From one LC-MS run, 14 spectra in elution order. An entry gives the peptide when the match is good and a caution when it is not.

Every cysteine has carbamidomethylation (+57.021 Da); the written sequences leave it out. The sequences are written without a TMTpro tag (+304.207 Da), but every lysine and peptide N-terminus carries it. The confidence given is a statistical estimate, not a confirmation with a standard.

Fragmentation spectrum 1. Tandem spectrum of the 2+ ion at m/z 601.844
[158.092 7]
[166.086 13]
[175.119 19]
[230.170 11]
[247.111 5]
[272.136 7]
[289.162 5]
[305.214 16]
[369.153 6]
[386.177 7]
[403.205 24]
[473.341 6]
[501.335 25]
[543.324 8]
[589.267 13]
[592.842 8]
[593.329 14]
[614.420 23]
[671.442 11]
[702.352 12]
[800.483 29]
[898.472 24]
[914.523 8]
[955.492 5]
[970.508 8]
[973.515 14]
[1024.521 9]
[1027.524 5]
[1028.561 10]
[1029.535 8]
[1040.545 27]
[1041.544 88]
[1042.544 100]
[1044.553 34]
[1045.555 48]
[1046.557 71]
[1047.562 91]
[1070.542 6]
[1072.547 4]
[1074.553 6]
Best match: PVLGENNR [near certain]
PTMs: only the fixed ones | Share of listed intensity explained: 29% | Observed mass: 1201.673 Da
Peak assignments: 158.092 (y1-17) | 175.119 (y1) | 272.136 (y2-17) | 289.162 (y2) | 305.214 (cleaved tag) | 386.177 (y3-17) | 403.205 (y3) | 473.341 (a2) | 501.335 (b2) | 589.267 (y5) | 592.842 (parent-18(2+)) | 593.329 (parent-17(2+)) | 614.420 (b3) | 671.442 (b4) | 702.352 (y6) | 800.483 (b5) | 914.523 (b6) | 1028.561 (b7)

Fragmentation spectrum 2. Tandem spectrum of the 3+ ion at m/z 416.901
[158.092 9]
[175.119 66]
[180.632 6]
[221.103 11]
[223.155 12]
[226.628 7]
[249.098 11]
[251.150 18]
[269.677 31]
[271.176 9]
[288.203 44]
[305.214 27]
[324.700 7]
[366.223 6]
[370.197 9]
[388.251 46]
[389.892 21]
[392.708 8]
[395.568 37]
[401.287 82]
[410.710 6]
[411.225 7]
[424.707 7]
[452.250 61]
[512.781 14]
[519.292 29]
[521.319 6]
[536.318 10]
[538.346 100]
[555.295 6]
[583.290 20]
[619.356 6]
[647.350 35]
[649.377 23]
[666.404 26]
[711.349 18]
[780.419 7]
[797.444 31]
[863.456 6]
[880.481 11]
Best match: M(+15.99)MQHLLR [near certain]
PTMs: oxidation on M1 | Share of listed intensity explained: 79% | Observed mass: 1247.681 Da
Peak assignments: 158.092 (y1-17) | 175.119 (y1) | 223.155 (internal-HL-28) | 251.150 (internal-HL) | 269.677 (y4(2+)) | 271.176 (y2-17) | 288.203 (y2) | 305.214 (cleaved tag) | 395.568 (parent-64(3+)) | 401.287 (y3) | 411.225 (parent-17(3+)) | 424.707 (b4(2+)) | 452.250 (b1) | 519.292 (b2-64) | 521.319 (y4-17) | 538.346 (y4) | 555.295 (a2) | 583.290 (b2) | 647.350 (b3-64) | 649.377 (y5-17) | 666.404 (y5) | 711.349 (b3) | 780.419 (y6-17) | 797.444 (y6)

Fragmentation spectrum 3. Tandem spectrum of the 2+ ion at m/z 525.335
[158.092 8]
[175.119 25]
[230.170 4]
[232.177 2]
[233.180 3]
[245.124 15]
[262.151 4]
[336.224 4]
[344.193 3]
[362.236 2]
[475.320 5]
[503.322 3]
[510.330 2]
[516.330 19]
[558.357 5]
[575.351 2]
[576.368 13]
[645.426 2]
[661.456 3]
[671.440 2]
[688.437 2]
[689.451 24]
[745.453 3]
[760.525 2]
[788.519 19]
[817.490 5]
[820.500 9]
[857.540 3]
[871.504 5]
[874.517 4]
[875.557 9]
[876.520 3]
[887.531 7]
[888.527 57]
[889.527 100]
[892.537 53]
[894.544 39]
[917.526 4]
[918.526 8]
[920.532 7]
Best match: GLTLVSR [near certain]
PTMs: only the fixed ones | Share of listed intensity explained: 34% | Observed mass: 1048.655 Da
Peak assignments: 158.092 (y1-17) | 175.119 (y1) | 245.124 (y2-17) | 262.151 (y2) | 344.193 (y3-17) | 362.236 (b1) | 475.320 (b2) | 516.330 (parent-18(2+)) | 558.357 (b3-18) | 575.351 (y5) | 576.368 (b3) | 661.456 (a4) | 671.440 (b4-18) | 688.437 (y6) | 689.451 (b4) | 760.525 (a5) | 788.519 (b5) | 857.540 (b6-18) | 875.557 (b6)

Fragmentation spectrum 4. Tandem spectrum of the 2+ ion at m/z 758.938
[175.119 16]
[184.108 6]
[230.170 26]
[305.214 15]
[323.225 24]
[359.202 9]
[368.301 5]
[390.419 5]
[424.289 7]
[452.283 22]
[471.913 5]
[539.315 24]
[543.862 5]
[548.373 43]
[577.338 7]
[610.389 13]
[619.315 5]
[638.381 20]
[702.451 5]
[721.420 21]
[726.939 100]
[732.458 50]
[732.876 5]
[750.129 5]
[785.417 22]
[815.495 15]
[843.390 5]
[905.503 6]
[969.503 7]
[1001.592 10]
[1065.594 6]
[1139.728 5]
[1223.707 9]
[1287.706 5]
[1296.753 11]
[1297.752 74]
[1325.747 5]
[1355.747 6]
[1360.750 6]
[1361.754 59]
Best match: FSVM(+15.99)PSPK [near certain]
PTMs: oxidation on M4 | Share of listed intensity explained: 55% | Observed mass: 1515.861 Da
Peak assignments: 305.214 (cleaved tag) | 424.289 (a1) | 452.283 (b1) | 539.315 (b2) | 548.373 (y2) | 610.389 (a3) | 638.381 (b3) | 721.420 (b4-64) | 726.939 (parent-64(2+)) | 732.458 (y4) | 785.417 (b4) | 815.495 (y5-64) | 905.503 (b6-64) | 969.503 (b6) | 1001.592 (y7-64) | 1065.594 (y7)

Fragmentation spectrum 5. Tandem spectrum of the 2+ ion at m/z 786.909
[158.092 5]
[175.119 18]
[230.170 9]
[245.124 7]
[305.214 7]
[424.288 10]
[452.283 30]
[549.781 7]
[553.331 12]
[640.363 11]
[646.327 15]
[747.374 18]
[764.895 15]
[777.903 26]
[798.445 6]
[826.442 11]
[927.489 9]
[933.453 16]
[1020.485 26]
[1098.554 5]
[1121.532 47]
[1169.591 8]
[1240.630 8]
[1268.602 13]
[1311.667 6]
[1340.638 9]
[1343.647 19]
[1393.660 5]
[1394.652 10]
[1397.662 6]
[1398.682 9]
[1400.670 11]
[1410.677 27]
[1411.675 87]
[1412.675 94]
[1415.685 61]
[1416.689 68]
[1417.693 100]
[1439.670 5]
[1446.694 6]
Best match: FTSWTGGGAAASR [near certain]
PTMs: only the fixed ones | Share of listed intensity explained: 35% | Observed mass: 1571.803 Da
Peak assignments: 158.092 (y1-17) | 175.119 (y1) | 245.124 (y2-17) | 305.214 (cleaved tag) | 424.288 (a1) | 452.283 (b1) | 553.331 (b2) | 640.363 (b3) | 646.327 (y8) | 747.374 (y9) | 777.903 (parent-18(2+)) | 798.445 (a4) | 826.442 (b4) | 927.489 (b5) | 933.453 (y10) | 1020.485 (y11) | 1098.554 (b8) | 1121.532 (y12) | 1169.591 (b9) | 1240.630 (b10) | 1311.667 (b11)

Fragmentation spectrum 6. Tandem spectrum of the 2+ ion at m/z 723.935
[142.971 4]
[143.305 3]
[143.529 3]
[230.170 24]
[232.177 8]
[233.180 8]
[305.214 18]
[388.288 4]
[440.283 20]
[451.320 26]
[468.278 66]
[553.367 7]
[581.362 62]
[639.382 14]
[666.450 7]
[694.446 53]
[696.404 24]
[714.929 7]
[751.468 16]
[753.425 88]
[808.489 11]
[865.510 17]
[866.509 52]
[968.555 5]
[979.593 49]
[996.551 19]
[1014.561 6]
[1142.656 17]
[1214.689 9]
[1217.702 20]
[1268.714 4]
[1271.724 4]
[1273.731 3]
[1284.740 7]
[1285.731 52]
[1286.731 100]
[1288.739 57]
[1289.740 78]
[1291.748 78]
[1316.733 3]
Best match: YLLGGGMK [near certain]
PTMs: only the fixed ones | Share of listed intensity explained: 53% | Observed mass: 1445.855 Da
Peak assignments: 305.214 (cleaved tag) | 440.283 (a1) | 451.320 (y1) | 468.278 (b1) | 553.367 (a2) | 581.362 (b2) | 639.382 (y3) | 666.450 (a3) | 694.446 (b3) | 696.404 (y4) | 714.929 (parent-18(2+)) | 751.468 (b4) | 753.425 (y5) | 808.489 (b5) | 865.510 (b6) | 866.509 (y6) | 968.555 (a7) | 979.593 (y7) | 996.551 (b7)

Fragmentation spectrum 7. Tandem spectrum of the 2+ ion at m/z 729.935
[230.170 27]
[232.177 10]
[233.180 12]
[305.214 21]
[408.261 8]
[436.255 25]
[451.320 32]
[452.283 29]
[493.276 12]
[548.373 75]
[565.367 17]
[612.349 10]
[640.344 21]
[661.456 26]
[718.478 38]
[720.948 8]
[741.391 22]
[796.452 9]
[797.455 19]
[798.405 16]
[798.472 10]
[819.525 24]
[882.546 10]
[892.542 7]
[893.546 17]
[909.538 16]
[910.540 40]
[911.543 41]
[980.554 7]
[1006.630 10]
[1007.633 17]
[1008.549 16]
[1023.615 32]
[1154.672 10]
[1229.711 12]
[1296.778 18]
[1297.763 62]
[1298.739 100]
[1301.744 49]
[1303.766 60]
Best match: MGFTGPLK [near certain]
PTMs: only the fixed ones | Share of listed intensity explained: 30% | Observed mass: 1457.855 Da
Peak assignments: 305.214 (cleaved tag) | 408.261 (a1) | 436.255 (b1) | 451.320 (y1) | 493.276 (b2) | 612.349 (a3) | 640.344 (b3) | 661.456 (y3) | 718.478 (y4) | 741.391 (b4) | 819.525 (y5) | 980.554 (a7) | 1008.549 (b7) | 1023.615 (y7)

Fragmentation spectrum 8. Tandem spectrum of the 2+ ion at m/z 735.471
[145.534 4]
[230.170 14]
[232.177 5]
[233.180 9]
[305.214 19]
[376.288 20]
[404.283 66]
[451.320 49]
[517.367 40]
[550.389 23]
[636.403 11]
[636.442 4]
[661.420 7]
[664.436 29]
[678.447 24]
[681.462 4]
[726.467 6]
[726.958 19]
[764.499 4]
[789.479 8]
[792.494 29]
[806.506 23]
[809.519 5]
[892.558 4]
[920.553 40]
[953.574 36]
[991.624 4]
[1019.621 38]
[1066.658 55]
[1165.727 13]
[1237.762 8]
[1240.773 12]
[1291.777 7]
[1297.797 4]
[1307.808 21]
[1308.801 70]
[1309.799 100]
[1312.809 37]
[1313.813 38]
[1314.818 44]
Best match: VLFQQVK [near certain]
PTMs: only the fixed ones | Share of listed intensity explained: 57% | Observed mass: 1468.927 Da
Peak assignments: 305.214 (cleaved tag) | 376.288 (a1) | 404.283 (b1) | 451.320 (y1) | 517.367 (b2) | 550.389 (y2) | 636.442 (a3) | 661.420 (y3-17) | 664.436 (b3) | 678.447 (y3) | 726.467 (parent-18(2+)) | 726.958 (parent-17(2+)) | 764.499 (a4) | 789.479 (y4-17) | 792.494 (b4) | 806.506 (y4) | 892.558 (a5) | 920.553 (b5) | 953.574 (y5) | 991.624 (a6) | 1019.621 (b6) | 1066.658 (y6)

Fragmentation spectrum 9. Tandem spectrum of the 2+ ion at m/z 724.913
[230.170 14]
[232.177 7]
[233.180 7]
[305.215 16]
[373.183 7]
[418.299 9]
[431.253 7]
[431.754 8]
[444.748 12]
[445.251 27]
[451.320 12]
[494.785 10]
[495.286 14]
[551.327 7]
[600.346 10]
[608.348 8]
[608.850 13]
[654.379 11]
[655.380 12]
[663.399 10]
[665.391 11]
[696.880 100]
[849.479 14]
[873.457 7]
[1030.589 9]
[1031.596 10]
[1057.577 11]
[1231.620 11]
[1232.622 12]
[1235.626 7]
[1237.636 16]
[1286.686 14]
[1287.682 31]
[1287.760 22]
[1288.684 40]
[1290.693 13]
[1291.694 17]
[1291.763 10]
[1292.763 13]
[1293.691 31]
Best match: SALSWPITGGR [likely]
Observed mass: 1447.811 Da
Peak assignments: 305.215 (cleaved tag) | 373.183 (y4-17) | 600.346 (y6) | 663.399 (b4) | 849.479 (b5) | 873.457 (y8) | 1057.577 (y10)

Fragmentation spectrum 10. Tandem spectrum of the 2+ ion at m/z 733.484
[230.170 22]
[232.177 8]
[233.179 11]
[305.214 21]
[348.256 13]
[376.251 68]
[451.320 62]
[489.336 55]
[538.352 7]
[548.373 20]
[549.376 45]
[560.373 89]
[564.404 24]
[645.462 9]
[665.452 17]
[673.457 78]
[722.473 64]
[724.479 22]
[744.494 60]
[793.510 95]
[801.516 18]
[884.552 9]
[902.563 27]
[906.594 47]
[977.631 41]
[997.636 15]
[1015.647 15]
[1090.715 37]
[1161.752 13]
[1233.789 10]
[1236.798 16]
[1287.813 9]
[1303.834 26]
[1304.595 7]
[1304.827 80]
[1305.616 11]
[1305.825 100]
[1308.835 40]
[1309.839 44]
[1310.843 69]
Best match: ALAIAGTLK [near certain]
PTMs: only the fixed ones | Share of listed intensity explained: 62% | Observed mass: 1464.953 Da
Peak assignments: 305.214 (cleaved tag) | 348.256 (a1) | 376.251 (b1) | 451.320 (y1) | 489.336 (b2) | 560.373 (b3) | 564.404 (y2) | 645.462 (a4) | 665.452 (y3) | 673.457 (b4) | 722.473 (y4) | 724.479 (parent-18(2+)) | 744.494 (b5) | 793.510 (y5) | 801.516 (b6) | 884.552 (b7-18) | 902.563 (b7) | 906.594 (y6) | 977.631 (y7) | 997.636 (b8-18) | 1015.647 (b8) | 1090.715 (y8)

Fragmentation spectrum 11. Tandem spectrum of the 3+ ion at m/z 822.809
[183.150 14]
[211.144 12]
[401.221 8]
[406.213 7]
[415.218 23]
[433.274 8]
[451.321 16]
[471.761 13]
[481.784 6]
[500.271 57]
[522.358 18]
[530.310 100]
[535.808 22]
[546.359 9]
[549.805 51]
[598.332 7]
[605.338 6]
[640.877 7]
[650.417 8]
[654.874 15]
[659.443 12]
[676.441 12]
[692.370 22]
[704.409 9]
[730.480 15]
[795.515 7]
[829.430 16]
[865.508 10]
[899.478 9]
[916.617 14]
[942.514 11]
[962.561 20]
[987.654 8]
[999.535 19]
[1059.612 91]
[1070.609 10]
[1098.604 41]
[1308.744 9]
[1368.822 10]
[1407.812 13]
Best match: NWSHLGVPIVPPSQQAK [near certain]
PTMs: only the fixed ones | Share of listed intensity explained: 83% | Observed mass: 2465.405 Da
Peak assignments: 183.150 (internal-PI-28) | 211.144 (internal-PI) | 406.213 (b4-18(2+)) | 415.218 (b4(2+)) | 451.321 (y1) | 471.761 (b5(2+)) | 481.784 (y6(2+)) | 500.271 (b6(2+)) | 522.358 (y2) | 530.310 (y7(2+)) | 549.805 (b7(2+)) | 598.332 (b8(2+)) | 605.338 (b2) | 650.417 (y3) | 654.874 (b9(2+)) | 692.370 (b3) | 704.409 (b10(2+)) | 829.430 (b4) | 865.508 (y5) | 942.514 (b5) | 962.561 (y6) | 999.535 (b6) | 1059.612 (y7) | 1070.609 (a7) | 1098.604 (b7) | 1308.744 (b9) | 1368.822 (y10) | 1407.812 (b10)

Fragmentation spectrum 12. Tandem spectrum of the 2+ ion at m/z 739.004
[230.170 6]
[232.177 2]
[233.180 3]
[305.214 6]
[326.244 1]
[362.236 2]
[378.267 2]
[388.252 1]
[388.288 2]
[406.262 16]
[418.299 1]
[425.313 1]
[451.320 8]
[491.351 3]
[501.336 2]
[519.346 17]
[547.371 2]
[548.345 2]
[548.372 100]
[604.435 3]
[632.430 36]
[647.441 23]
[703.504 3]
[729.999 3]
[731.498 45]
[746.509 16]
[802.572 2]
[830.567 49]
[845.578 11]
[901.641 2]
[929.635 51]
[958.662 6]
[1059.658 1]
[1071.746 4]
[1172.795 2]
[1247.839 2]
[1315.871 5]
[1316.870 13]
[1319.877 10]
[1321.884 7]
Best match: TLLVVVPK [near certain]
PTMs: only the fixed ones | Share of listed intensity explained: 87% | Observed mass: 1475.993 Da
Peak assignments: 305.214 (cleaved tag) | 326.244 (internal-LLV) | 378.267 (a1) | 406.262 (b1) | 425.313 (internal-LLVV) | 451.320 (y1) | 491.351 (a2) | 501.336 (b2-18) | 519.346 (b2) | 548.372 (y2) | 604.435 (a3) | 632.430 (b3) | 647.441 (y3) | 703.504 (a4) | 729.999 (parent-18(2+)) | 731.498 (b4) | 746.509 (y4) | 802.572 (a5) | 830.567 (b5) | 845.578 (y5) | 901.641 (a6) | 929.635 (b6) | 958.662 (y6) | 1071.746 (y7)

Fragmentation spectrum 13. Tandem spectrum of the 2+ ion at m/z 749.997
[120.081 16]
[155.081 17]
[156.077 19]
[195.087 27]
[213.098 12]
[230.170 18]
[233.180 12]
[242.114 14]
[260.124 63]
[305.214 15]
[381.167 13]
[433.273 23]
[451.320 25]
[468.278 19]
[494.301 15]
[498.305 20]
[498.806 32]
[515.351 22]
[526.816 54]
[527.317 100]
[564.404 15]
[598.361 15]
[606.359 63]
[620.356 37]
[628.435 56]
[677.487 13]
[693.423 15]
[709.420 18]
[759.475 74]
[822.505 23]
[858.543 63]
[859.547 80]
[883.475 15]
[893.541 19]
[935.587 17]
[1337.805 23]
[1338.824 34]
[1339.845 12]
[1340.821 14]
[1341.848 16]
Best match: QYLLLLK [likely]
Observed mass: 1497.979 Da
Peak assignments: 305.214 (cleaved tag) | 433.273 (b1) | 451.320 (y1) | 564.404 (y2) | 677.487 (y3) | 709.420 (b3) | 822.505 (b4) | 935.587 (b5)

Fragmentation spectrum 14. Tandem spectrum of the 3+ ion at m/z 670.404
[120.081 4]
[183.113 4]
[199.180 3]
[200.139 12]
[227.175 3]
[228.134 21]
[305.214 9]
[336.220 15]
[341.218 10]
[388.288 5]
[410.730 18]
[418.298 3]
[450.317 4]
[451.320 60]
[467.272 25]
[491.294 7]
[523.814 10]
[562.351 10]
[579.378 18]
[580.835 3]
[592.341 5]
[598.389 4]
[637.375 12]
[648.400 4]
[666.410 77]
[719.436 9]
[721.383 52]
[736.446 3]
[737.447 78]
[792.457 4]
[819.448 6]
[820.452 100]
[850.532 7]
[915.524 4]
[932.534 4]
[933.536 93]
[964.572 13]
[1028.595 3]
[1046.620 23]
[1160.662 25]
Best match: no peptide assigned
Observed mass: 2008.190 Da

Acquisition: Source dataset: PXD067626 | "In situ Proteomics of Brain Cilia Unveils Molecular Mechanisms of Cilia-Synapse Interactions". Sample source (organism): Mus musculus. Digested with trypsin. Fragmentation mode: HCD.